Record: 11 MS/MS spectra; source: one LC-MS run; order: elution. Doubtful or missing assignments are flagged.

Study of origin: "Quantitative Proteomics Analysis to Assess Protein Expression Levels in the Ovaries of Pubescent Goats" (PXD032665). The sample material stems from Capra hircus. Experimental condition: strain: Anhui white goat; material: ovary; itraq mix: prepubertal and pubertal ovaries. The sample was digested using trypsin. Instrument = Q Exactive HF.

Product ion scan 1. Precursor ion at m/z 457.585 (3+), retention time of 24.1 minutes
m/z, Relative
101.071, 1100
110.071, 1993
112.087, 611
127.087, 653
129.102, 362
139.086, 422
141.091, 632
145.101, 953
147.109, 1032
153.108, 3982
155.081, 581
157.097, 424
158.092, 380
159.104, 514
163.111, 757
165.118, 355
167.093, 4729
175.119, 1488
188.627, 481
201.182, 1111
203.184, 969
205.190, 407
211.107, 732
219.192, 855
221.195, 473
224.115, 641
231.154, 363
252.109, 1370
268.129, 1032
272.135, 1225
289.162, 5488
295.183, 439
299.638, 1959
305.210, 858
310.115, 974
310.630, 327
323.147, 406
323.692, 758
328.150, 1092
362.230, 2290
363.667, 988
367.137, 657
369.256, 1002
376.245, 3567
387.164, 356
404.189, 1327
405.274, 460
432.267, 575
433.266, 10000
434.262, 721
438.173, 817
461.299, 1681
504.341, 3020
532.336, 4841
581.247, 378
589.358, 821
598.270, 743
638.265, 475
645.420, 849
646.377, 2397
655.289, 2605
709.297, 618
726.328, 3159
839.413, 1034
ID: [+304.2054]-AGVLAGH[+57.0215]DNR
Est. probability: 75%
Other possibilities: something else (25%)
Fragment ions: Imm-H at 110.071; Imm-R-NH3 at 112.087; GV-CO internal at 129.102; GV internal at 157.097; y1-NH3 at 158.092; y1 at 175.119; GH[+57.0215]-CO internal at 224.115; GH[+57.0215] internal at 252.109; y2-NH3 at 272.135; y2 at 289.162; y4++ at 299.638; H[+57.0215]D internal at 310.115; AGH[+57.0215] internal at 323.147; y5++ at 328.150; y6++ at 363.667; GH[+57.0215]D internal at 367.137; b1 at 376.245; y3-NH3 at 387.164; y3 at 404.189; a2 at 405.274; AGH[+57.0215]D internal at 438.173; a3 at 504.341; b3 at 532.336; y4-NH3 at 581.247; y4 at 598.270; y5-NH3 at 638.265; b4 at 645.420; y5 at 655.289; y6-NH3 at 709.297; y6 at 726.328; y7 at 839.413

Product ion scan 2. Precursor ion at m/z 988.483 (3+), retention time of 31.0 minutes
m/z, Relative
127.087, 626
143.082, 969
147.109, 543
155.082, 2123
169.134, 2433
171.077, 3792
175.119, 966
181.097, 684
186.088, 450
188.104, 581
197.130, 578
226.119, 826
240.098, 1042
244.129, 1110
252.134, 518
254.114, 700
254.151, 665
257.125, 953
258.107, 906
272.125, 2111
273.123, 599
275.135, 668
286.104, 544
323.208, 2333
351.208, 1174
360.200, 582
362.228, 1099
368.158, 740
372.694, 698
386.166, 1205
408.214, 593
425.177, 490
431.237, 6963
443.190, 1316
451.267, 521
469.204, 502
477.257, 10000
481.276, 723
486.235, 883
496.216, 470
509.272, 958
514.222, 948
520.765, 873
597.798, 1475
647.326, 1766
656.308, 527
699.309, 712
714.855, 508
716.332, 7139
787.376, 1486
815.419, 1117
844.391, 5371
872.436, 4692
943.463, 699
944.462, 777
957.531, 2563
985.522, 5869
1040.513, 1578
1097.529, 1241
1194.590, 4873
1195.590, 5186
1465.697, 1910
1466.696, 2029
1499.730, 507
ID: [+304.2054]-GDP[+15.9949]GPAGLP[+15.9949]GSQGAP[+15.9949]GTPGPVGAP[+15.9949]GDAGQR
Est. probability: 75%
Other possibilities: something else (25%)
Fragment ions: GP-CO internal at 127.087; P[+15.9949]G-CO internal at 143.082; GP internal at 155.082; PV-CO internal at 169.134; P[+15.9949]G internal at 171.077; y1 at 175.119; QG internal at 186.088; PV internal at 197.130; GPA internal at 226.119; P[+15.9949]GS-H2O internal at 240.098; PGP internal at 252.134; P[+15.9949]GT-H2O internal at 254.114; GPV internal at 254.151; QGA internal at 257.125; P[+15.9949]GS internal at 258.107; P[+15.9949]GT internal at 272.125; DP[+15.9949]G internal at 286.104; y3 at 360.200; b1 at 362.228; P[+15.9949]GSQ internal at 386.166; y4 at 431.237; P[+15.9949]GSQG internal at 443.190; b2 at 477.257; P[+15.9949]GPAGL internal at 509.272; P[+15.9949]GSQGA internal at 514.222; y11++ at 520.765; y13++ at 597.798; b4 at 647.326; y7-NH3 at 699.309; y7 at 716.332; y8 at 787.376; b6 at 815.419; y9 at 844.391; b7 at 872.436; y10 at 943.463; y10 isotope at 944.462; a8 at 957.531; b8 at 985.522; y11 at 1040.513; y12 at 1097.529; y13 at 1194.590; y13 isotope at 1195.590; y16 at 1465.697; y16 isotope at 1466.696

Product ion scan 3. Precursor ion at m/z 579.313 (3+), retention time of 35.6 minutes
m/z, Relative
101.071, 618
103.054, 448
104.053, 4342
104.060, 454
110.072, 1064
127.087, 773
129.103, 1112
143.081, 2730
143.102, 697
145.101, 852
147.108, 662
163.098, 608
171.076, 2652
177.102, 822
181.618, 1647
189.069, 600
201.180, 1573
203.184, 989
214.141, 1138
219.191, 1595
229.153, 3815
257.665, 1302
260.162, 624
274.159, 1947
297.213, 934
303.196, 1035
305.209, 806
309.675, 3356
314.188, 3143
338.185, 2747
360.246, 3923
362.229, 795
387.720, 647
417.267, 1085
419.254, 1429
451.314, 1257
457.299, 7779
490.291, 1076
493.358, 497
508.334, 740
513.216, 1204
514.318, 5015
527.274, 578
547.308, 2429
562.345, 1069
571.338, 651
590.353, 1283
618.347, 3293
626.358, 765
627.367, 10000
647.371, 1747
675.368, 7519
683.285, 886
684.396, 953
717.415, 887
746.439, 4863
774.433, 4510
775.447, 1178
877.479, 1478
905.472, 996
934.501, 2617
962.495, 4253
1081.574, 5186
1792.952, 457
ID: [+304.2054]-GAGAGGVLGC[+57.0215]TEARR
Est. probability: 50%
Other possibilities: something else (50%)
Fragment ions: whole tag at 305.209; y2-NH3 at 314.188; b1 at 362.229; b3 at 490.291; a5 at 590.353; b5 at 618.347; a6 at 647.371; b6 at 675.368; a7 at 746.439; b7 at 774.433; y8 at 962.495

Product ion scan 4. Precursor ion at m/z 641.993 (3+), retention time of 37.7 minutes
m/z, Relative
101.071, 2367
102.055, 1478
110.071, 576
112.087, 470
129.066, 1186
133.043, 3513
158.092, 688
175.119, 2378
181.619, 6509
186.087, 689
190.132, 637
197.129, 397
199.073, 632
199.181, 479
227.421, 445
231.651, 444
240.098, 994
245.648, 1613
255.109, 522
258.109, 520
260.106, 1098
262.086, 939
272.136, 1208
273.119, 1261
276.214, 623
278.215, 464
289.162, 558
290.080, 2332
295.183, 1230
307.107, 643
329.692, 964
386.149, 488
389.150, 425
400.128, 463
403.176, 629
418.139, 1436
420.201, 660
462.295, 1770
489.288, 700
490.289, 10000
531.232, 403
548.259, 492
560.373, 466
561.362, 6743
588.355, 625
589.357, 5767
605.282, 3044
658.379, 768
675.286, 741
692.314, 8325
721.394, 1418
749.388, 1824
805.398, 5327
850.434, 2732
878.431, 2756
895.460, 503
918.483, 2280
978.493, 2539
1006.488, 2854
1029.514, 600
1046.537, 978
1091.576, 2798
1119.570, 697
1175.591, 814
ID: none found

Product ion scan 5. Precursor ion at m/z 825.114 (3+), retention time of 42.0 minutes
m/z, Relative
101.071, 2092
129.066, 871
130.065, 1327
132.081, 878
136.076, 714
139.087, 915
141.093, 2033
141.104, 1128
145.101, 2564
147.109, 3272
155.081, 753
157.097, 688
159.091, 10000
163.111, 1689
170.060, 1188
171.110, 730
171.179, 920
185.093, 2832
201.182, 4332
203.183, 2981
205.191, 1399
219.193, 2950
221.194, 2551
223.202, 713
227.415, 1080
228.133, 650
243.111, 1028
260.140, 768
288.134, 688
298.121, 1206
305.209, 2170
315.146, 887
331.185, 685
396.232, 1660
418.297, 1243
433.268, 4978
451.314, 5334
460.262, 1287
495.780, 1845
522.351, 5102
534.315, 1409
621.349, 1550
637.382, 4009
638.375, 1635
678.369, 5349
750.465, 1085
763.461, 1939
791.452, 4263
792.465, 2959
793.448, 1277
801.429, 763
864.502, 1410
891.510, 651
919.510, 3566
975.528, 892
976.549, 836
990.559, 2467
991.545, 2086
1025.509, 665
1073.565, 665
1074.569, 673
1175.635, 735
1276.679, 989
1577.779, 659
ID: [+304.2054]-QTSGLQATTTWQNLDAK[+304.2054] picked at isotope +2
Est. probability: 98%
Matched intensity: 51%; Cleavages seen: 12 of 16
Fragment ions: Imm-Q at 101.071; Imm-W at 159.091; GL internal at 171.110; NL internal at 228.133; TW-CO internal at 260.140; TW internal at 288.134; whole tag at 305.209; b1 at 433.268; y1 at 451.314; y2 at 522.351; b2 at 534.315; b3 at 621.349; y3 at 637.382; b4 at 678.369; y4 at 750.465; a5 at 763.461; b5 at 791.452; y5 at 864.502; a6 at 891.510; b6 at 919.510; y6-NH3 at 975.528; b7 at 990.559; b8-NH3 at 1074.569; b10-NH3 at 1276.679

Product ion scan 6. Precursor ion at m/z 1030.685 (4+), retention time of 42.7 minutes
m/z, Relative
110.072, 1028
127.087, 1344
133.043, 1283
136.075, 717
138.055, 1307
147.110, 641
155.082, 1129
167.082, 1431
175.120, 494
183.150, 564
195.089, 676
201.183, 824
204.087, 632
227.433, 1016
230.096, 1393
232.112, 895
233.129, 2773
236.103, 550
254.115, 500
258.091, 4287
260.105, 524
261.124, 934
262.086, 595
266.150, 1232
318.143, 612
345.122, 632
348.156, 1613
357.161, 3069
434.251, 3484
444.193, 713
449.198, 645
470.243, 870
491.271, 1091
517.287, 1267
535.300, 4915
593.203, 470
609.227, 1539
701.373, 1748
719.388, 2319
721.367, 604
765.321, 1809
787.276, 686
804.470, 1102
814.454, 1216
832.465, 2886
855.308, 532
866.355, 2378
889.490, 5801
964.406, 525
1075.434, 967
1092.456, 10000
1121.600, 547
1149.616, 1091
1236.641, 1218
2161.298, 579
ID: [+304.2054]-ETPSLGPYSPC[+57.0215]VLC[+57.0215]TC[+57.0215]N[+0.9840]GHSETC[+57.0215]DPETGVC[+57.0215]NC[+57.0215]R
Est. probability: 65%
Other possibilities: [+304.2054]-ETPSLGPYSPC[+57.0215]VLC[+57.0215]TC[+57.0215]NGHSETC[+57.0215]DPETGVC[+57.0215]NC[+57.0215]R picked at isotope +1 (25%)
Fragment ions (top candidate): Imm-H at 110.072; GP-CO internal at 127.087; Imm-C(cam) at 133.043; Imm-Y at 136.075; GP internal at 155.082; y1 at 175.120; GH internal at 195.089; PC[+57.0215]-CO internal at 230.096; C[+57.0215]V-CO internal at 232.112; PY-CO internal at 233.129; PC[+57.0215] internal at 258.091; C[+57.0215]V internal at 260.105; PY internal at 261.124; C[+57.0215]T internal at 262.086; GPY internal at 318.143; SPC[+57.0215] internal at 345.122; PYS internal at 348.156; PC[+57.0215]V internal at 357.161; b1 at 434.251; SPC[+57.0215]V internal at 444.193; y3 at 449.198; PC[+57.0215]VL internal at 470.243; b2-H2O at 517.287; b2 at 535.300; y4 at 609.227; b4-H2O at 701.373; b4 at 719.388; y6 at 765.321; b5-H2O at 814.454; b5 at 832.465; y7 at 866.355; b6 at 889.490; y9-NH3 at 1075.434; y9 at 1092.456; b8 at 1149.616; b9 at 1236.641

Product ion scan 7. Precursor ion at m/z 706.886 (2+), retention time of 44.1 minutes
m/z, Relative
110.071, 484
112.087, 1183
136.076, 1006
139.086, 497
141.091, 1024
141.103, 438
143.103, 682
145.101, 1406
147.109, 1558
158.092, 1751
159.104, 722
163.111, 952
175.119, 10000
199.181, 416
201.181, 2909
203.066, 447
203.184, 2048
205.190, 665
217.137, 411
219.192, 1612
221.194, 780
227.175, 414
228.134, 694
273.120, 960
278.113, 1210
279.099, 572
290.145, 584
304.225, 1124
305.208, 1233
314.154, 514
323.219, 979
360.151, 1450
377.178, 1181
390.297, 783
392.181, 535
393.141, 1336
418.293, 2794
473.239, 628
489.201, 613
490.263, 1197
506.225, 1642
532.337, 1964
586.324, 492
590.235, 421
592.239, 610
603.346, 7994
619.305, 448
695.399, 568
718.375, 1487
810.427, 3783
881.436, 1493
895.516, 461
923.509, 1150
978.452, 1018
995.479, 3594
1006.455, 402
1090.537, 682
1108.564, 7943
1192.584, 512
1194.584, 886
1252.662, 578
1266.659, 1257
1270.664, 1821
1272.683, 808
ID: [+304.2054]-LNYN[+0.9840]LLSDR
Est. probability: 99%
Matched intensity: 59%; Cleavages seen: 8 of 8
Fragment ions: Imm-R-NH3 at 112.087; Imm-Y at 136.076; y1-NH3 at 158.092; y1 at 175.119; LL-CO internal at 199.181; SD internal at 203.066; LL internal at 227.175; y2-NH3 at 273.120; NY internal at 278.113; YN[+0.9840] internal at 279.099; y2 at 290.145; y3-NH3 at 360.151; y3 at 377.178; a1 at 390.297; YN[+0.9840]L internal at 392.181; NYN[+0.9840] internal at 393.141; b1 at 418.293; y4-NH3 at 473.239; y4 at 490.263; NYN[+0.9840]L internal at 506.225; b2 at 532.337; y5-NH3 at 586.324; y5 at 603.346; b3 at 695.399; y6 at 718.375; b4 at 810.427; y7 at 881.436; a5 at 895.516; b5 at 923.509; y8-NH3 at 978.452; y8 at 995.479

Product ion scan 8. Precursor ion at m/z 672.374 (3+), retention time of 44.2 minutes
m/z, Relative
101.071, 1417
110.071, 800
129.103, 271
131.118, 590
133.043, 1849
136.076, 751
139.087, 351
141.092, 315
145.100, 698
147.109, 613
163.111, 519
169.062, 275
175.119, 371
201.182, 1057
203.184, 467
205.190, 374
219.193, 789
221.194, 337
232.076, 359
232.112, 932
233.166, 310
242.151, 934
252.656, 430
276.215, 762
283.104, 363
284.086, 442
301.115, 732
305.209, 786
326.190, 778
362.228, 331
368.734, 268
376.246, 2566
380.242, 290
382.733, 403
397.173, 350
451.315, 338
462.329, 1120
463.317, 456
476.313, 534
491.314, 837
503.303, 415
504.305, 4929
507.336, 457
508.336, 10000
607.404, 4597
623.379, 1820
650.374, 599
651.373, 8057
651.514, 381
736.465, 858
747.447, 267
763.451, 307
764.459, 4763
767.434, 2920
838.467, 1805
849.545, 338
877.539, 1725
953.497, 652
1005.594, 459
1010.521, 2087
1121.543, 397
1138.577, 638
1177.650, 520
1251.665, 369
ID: not identified

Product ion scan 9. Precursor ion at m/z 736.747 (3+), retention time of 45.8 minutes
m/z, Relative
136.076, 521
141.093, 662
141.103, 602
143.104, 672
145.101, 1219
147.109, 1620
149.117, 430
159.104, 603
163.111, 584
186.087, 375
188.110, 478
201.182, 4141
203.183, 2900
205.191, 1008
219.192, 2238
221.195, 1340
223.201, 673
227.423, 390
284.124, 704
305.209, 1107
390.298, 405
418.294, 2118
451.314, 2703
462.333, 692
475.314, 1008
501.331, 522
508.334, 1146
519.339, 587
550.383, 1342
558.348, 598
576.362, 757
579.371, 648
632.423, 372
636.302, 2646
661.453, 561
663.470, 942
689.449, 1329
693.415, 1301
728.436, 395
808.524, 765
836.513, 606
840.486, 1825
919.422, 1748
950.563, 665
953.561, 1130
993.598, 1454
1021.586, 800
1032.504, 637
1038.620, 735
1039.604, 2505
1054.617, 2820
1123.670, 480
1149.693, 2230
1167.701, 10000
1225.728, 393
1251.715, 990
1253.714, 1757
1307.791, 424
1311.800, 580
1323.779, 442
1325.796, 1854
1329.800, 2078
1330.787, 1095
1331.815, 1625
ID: [+304.2054]-C[+57.0215]GNPGELLN[+0.9840]GQVIVK[+304.2054] picked at isotope +1
Est. probability: 70%
Other possibilities: something else (30%)
Fragment ions: whole tag at 305.209; y1 at 451.314; y2 at 550.383; b3 at 636.302; y3 at 663.470; b6 at 919.422; b7 at 1032.504

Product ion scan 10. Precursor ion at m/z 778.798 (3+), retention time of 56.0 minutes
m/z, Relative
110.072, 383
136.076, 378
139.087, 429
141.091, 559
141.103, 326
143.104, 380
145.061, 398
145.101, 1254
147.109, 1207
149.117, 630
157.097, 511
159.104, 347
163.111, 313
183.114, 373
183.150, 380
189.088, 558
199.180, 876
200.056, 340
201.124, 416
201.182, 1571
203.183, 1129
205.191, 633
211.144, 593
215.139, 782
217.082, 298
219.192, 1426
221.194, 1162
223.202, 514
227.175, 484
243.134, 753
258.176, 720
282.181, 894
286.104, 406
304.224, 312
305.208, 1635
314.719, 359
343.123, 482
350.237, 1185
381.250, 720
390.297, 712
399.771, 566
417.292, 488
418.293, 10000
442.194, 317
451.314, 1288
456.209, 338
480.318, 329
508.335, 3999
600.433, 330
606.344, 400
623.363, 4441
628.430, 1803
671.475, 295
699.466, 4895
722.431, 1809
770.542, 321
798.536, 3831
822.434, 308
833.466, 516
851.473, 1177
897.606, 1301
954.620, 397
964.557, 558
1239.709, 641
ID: [+304.2054]-LPLAVVGSNTIIEVN[+0.9840]GK[+304.2054] picked at isotope +1
Est. probability: 90%
Matched intensity: 68%; Cleavages seen: 12 of 16
Fragment ions: GS internal at 145.061; VG internal at 157.097; PL-CO internal at 183.150; II-CO internal at 199.180; PL internal at 211.144; TI internal at 215.139; II internal at 227.175; IE internal at 243.134; PLA internal at 282.181; PLAV internal at 381.250; a1 at 390.297; b1 at 418.293; y1 at 451.314; PLAVV internal at 480.318; y2 at 508.335; a3 at 600.433; y3-NH3 at 606.344; y3 at 623.363; b3 at 628.430; a4 at 671.475; b4 at 699.466; y4 at 722.431; a5 at 770.542; b5 at 798.536; y5-H2O at 833.466; y5 at 851.473; b6 at 897.606; b7 at 954.620; y6 at 964.557; b10-NH3 at 1239.709

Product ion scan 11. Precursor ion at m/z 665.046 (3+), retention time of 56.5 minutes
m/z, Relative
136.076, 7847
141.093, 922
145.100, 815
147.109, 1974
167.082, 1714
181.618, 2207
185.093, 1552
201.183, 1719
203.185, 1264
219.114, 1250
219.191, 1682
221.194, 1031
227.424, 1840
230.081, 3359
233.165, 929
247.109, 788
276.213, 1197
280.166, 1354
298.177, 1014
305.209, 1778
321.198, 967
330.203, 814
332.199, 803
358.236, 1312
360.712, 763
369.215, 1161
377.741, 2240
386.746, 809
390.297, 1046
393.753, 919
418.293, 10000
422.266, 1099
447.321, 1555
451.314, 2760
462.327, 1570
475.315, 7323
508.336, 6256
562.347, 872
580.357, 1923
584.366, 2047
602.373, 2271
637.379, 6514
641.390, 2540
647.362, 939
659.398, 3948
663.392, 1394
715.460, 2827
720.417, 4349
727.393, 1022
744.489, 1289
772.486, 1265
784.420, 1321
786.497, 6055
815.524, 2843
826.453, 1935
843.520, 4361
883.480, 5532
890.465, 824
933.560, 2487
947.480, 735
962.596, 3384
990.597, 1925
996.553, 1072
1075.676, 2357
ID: unassigned